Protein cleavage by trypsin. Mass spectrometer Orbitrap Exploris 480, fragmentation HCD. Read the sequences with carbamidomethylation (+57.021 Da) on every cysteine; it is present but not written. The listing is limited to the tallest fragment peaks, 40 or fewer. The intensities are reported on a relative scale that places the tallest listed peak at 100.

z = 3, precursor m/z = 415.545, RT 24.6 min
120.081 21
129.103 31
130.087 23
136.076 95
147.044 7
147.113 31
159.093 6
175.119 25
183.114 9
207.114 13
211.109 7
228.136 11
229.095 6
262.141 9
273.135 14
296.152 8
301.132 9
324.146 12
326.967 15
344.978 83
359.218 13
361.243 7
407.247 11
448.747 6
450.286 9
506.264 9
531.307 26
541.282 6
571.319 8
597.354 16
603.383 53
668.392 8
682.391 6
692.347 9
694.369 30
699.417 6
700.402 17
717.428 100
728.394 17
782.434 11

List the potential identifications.
* YANNNAFFKR - 99%

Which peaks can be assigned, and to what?
mz,ion
136.076,imm Y
175.119,y(1)
120.081,imm F
597.354,y(4)
207.114,a(2)
782.434,y(6)
450.286,y(3)
668.392,y(5)
541.282,y(9)^2+
448.747,y(7)^2+